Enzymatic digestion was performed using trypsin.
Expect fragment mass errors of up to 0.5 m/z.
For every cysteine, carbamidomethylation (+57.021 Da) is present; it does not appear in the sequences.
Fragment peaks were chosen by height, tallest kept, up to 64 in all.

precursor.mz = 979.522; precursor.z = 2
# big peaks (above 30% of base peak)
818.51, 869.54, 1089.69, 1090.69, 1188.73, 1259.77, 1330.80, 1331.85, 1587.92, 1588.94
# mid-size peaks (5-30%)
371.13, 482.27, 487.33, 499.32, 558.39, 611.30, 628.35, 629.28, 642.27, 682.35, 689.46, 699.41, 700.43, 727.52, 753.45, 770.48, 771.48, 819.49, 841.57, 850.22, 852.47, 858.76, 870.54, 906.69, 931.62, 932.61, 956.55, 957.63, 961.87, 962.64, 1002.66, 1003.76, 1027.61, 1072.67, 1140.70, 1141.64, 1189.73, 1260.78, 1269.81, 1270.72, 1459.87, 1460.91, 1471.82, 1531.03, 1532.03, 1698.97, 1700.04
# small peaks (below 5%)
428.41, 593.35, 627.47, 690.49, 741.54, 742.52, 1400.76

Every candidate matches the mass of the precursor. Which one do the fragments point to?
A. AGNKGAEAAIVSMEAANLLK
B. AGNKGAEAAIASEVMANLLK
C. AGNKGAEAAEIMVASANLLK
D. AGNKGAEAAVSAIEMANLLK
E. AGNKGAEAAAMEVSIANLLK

D (AGNKGAEAAVSAIEMANLLK). How many b and y ions does each candidate match? 22 for A, 23 for B, 21 for C, 30 for D and 22 for E.

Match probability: 0.99
Assigned peaks:
487.33 y4
558.39 y5
689.46 y6
818.51 y7
931.62 y8
1002.66 y9
1089.69 y10
1188.73 y11
1259.77 y12
1330.80 y13
1459.87 y14
1531.03 y15
1587.92 y16
858.76 y17++
428.41 b5
499.32 b6
628.35 b7
699.41 b8
770.48 b9
869.54 b10
956.55 b11
1027.61 b12
1140.70 b13
1269.81 b14
1400.76 b15
1471.82 b16
1072.67 y10-NH3
482.27 b6-NH3
611.30 b7-NH3
682.35 b8-NH3
753.45 b9-NH3
852.47 b10-NH3
906.69 b19++ or y18-H2O++
629.28 b7 13C
690.49 y6 13C
700.43 b8 13C
771.48 b9 13C
819.49 y7 13C
870.54 b10 13C
932.61 y8 13C
957.63 b11 13C
1003.76 y9 13C
1090.69 y10 13C
1141.64 b13 13C
1189.73 y11 13C
1260.78 y12 13C
1270.72 b14 13C
1331.85 y13 13C
1460.91 y14 13C
1532.03 y15 13C
1588.94 y16 13C